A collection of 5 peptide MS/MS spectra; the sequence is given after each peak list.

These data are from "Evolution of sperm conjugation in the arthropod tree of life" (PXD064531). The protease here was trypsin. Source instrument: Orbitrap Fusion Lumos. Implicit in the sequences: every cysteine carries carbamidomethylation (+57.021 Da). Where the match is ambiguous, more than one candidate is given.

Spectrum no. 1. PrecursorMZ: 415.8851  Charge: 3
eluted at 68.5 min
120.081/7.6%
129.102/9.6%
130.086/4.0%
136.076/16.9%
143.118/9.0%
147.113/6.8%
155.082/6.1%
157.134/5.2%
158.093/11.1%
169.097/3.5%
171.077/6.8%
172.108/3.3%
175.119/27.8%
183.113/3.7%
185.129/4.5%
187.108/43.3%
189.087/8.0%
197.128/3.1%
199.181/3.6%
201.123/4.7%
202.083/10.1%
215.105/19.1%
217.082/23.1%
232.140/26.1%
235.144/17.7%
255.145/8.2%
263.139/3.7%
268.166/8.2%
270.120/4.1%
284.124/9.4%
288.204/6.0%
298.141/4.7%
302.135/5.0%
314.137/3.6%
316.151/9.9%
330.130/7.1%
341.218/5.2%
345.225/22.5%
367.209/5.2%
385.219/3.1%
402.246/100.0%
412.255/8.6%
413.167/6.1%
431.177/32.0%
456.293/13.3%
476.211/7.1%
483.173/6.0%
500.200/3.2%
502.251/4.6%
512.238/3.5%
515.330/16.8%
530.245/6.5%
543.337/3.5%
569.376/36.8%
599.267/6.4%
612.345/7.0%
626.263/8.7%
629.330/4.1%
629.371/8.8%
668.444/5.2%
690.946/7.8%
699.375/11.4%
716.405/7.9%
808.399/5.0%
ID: TDVDVSNLGIGR, probability 99%
Modified residues: none
From protein: Cytosol aminopeptidase (g.23098, A0A1B6G7K8)
Observed mass: 1244.633 Da
Explained peaks: 158.093 -> y1-NH3, 169.097 -> internal VS-H2O, 175.119 -> y1, 187.108 -> internal VS, 189.087 -> a2, 202.083 -> internal SN, 217.082 -> b2, 232.140 -> y2, 284.124 -> internal DVS-H2O, 298.141 -> b3-H2O, 302.135 -> internal DVS, 316.151 -> b3, 330.130 -> internal DVD, 341.218 -> internal LGIG, 345.225 -> y3, 385.219 -> y4-NH3, 402.246 -> y4, 413.167 -> b4-H2O, 431.177 -> b4, 502.251 -> a5, 512.238 -> b5-H2O, 515.330 -> y5, 530.245 -> b5, 599.267 -> b6-H2O, 612.345 -> y6-NH3, 629.371 -> y6, 699.375 -> y7-NH3, 716.405 -> y7

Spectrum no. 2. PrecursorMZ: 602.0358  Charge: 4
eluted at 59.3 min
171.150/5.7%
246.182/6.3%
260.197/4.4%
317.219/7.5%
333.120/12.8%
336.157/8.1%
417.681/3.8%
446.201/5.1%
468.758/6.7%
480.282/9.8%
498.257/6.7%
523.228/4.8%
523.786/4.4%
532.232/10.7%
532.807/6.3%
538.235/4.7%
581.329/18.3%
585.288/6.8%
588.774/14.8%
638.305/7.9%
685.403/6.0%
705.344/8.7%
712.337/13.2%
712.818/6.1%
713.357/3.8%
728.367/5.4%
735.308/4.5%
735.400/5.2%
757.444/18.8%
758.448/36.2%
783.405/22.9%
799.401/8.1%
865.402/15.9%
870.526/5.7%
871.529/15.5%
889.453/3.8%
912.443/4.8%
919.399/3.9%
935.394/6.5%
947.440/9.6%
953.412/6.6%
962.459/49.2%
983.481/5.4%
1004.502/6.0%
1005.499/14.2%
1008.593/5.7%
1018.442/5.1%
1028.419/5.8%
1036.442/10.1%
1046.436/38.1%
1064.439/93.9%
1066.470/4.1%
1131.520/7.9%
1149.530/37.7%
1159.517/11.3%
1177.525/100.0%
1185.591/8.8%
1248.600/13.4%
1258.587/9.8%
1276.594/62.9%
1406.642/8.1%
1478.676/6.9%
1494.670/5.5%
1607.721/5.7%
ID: TEHTQNHSQIVM(+15.99)AEAMTYAVK, probability 85%; alternatively TEHTQNHSQIVMAEAM(+15.99)TYAVK, probability 15%
Modified residues: oxidation on M12
From protein: Cytosol aminopeptidase (g.23098, A0A1B6G7K8)
Observed mass: 2404.114 Da
Explained peaks (best match): 246.182 -> y2, 317.219 -> y3, 336.157 -> internal TYA, 480.282 -> y4, 523.228 -> b9-H2O++, 532.232 -> b9++, 581.329 -> y5, 588.774 -> b10++, 638.305 -> b11++, 783.405 -> y7, 912.443 -> y8, 935.394 -> b8, 983.481 -> y9, 1036.442 -> b18-NH3++, 1046.436 -> b9-NH3, 1159.517 -> b10-NH3, 1258.587 -> b11-NH3

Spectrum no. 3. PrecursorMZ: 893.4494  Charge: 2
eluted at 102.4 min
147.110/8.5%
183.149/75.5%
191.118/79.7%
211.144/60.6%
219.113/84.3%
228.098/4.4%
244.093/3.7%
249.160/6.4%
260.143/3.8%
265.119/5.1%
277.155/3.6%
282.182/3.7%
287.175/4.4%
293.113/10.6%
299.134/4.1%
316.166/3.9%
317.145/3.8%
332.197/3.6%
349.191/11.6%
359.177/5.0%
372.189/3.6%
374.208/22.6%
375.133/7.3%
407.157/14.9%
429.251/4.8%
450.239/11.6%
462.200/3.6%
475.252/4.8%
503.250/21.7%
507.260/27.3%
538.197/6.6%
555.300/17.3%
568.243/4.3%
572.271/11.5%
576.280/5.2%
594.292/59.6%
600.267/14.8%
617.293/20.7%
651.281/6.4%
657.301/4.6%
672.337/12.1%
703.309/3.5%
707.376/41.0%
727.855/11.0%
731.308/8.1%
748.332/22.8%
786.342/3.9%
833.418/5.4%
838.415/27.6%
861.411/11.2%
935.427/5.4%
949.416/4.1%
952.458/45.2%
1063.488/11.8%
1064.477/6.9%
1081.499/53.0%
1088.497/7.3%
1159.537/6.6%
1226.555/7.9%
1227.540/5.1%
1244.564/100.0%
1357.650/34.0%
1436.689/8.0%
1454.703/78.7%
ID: AFIPLYENMLSGTAMK, probability 99%
Modified residues: none
From protein: Cytosol aminopeptidase (g.23098, A0A1B6G7K8)
Observed mass: 1784.884 Da
Explained peaks: 183.149 -> internal IP-CO, 191.118 -> a2, 211.144 -> internal IP, 219.113 -> b2, 244.093 -> internal EN, 249.160 -> internal LY-CO, 260.143 -> y2-H2O, 265.119 -> internal YE-CO, 277.155 -> internal LY, 293.113 -> internal YE, 317.145 -> internal SGTA, 332.197 -> b3, 349.191 -> y3, 359.177 -> internal NML, 374.208 -> internal PLY, 375.133 -> internal ENM, 407.157 -> internal YEN, 429.251 -> b4, 450.239 -> y4, 503.250 -> internal PLYE, 507.260 -> y5, 538.197 -> internal YENM, 576.280 -> y6-H2O, 594.292 -> y6, 617.293 -> internal PLYEN, 707.376 -> y7, 727.855 -> y13++, 748.332 -> internal PLYENM, 838.415 -> y8, 935.427 -> y9-NH3, 952.458 -> y9, 1063.488 -> y10-H2O, 1064.477 -> y10-NH3, 1081.499 -> y10, 1226.555 -> y11-H2O, 1227.540 -> y11-NH3, 1244.564 -> y11, 1357.650 -> y12, 1436.689 -> y13-H2O, 1454.703 -> y13

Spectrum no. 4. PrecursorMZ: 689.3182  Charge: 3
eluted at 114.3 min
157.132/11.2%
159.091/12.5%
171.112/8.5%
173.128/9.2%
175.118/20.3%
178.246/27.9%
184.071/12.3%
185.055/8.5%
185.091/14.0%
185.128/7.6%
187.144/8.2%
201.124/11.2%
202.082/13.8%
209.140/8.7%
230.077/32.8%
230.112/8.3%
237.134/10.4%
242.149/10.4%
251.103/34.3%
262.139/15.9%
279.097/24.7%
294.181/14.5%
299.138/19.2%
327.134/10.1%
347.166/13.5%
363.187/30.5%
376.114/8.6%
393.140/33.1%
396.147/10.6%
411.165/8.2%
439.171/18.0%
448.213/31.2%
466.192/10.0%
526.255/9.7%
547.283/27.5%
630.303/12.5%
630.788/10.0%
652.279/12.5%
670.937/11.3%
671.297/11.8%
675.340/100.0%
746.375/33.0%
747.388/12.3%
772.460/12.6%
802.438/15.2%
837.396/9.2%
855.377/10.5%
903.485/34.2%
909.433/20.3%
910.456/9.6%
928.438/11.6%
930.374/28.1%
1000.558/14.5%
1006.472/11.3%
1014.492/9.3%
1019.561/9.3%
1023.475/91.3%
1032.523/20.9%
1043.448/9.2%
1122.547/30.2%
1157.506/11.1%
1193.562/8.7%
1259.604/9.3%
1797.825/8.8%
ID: NDYIWDHVNYAGAVTGDR, probability 99%
Modified residues: none
From protein: Cytosol aminopeptidase (g.23098, A0A1B6G7K8)
Observed mass: 2064.933 Da
Explained peaks: 159.091 -> W immonium, 171.112 -> internal AV, 173.128 -> internal VT-CO, 175.118 -> y1, 201.124 -> internal VT, 202.082 -> a2, 209.140 -> internal HV-CO, 230.077 -> b2, 237.134 -> internal HV, 251.103 -> internal DY-CO, 279.097 -> internal DY, 347.166 -> y3, 376.114 -> b3-NH3, 393.140 -> b3, 439.171 -> internal WDH, 448.213 -> y4, 547.283 -> y5, 630.303 -> y12++, 652.279 -> b10-NH3++, 675.340 -> y7, 746.375 -> y8, 837.396 -> y15++, 909.433 -> y9, 1006.472 -> y10-NH3, 1023.475 -> y10, 1043.448 -> b8, 1122.547 -> y11, 1157.506 -> b9, 1259.604 -> y12

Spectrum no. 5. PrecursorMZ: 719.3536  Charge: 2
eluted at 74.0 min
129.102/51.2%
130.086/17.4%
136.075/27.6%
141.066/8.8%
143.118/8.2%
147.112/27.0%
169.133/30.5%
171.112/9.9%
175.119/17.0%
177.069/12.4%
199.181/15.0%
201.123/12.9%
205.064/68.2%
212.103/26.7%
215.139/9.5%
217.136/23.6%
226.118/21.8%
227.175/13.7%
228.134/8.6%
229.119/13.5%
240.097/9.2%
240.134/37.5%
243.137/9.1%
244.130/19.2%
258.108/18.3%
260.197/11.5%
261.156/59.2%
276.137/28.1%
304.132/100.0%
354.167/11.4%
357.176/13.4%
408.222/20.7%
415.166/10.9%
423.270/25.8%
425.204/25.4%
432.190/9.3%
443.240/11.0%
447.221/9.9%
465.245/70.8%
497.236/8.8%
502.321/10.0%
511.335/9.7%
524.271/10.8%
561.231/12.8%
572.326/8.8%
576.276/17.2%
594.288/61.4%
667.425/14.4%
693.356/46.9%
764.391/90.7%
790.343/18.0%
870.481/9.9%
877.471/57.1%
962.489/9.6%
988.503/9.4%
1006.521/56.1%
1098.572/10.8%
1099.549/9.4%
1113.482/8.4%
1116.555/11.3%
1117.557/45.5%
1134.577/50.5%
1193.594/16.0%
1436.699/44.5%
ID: M(+15.99)GVQEIAVEGFNK, probability 99%
Modified residues: oxidation on M1
From protein: Cytosol aminopeptidase (g.23098, A0A1B6G7K8)
Observed mass: 1436.693 Da
Explained peaks: 129.102 -> y1-H2O, 130.086 -> y1-NH3, 141.066 -> b2-CH4SO, 143.118 -> internal AV-CO, 147.112 -> y1, 171.112 -> internal AV, 177.069 -> a2, 201.123 -> internal VE-CO, 205.064 -> b2, 228.134 -> internal VQ, 229.119 -> internal VE, 240.097 -> internal QE-H2O, 240.134 -> b3-CH4SO, 244.130 -> y2-NH3, 258.108 -> internal QE, 261.156 -> y2, 276.137 -> a3, 304.132 -> b3, 357.176 -> internal VQE, 408.222 -> y3, 415.166 -> b4-NH3, 432.190 -> b4, 465.245 -> y4, 497.236 -> b5-CH4SO, 561.231 -> b5, 576.276 -> y5-H2O, 594.288 -> y5, 693.356 -> y6, 764.391 -> y7, 877.471 -> y8, 988.503 -> y9-H2O, 1006.521 -> y9, 1117.557 -> y10-NH3, 1134.577 -> y10